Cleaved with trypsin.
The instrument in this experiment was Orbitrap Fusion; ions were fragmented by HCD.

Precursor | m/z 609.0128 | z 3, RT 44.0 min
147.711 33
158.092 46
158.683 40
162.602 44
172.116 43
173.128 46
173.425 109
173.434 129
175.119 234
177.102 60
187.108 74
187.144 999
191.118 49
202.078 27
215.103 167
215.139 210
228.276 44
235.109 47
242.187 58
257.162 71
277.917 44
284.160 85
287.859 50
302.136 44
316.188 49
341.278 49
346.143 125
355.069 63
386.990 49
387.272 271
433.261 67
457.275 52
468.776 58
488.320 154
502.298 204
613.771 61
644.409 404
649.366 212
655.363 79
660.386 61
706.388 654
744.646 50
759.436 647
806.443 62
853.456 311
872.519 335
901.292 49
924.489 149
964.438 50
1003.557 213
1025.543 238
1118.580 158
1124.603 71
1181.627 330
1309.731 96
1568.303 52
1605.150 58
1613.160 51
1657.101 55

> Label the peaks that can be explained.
{"y1-NH3": 158.092, "y1": 175.119, "a2": 187.144, "b2": 215.139, "int(LK)": 242.187, "y2-NH3": 257.162, "b3": 316.188, "y3": 387.272, "y4": 502.298, "y5": 649.366, "y12++": 655.363, "y6": 706.388, "y7": 853.456, "y8": 924.489, "y9": 1025.543, "y10": 1124.603, "y11": 1181.627, "y12": 1309.731}

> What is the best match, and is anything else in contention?
TLTSLKGVTAFGFDLVR
Conf.: 99%
Alternatives: none found

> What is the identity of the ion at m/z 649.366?
m/z: 649.366 | Ion: y5 | Description: the last 5 residues (FDLVR), charge 1+

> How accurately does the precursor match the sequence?
+1.1 ppm, based on a calculated m/z of 609.0121.

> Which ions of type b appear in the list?
b2 and b3.

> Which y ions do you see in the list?
y1, y3, y4, y5, y6, y7, y8, y9, y10, y11 and y12.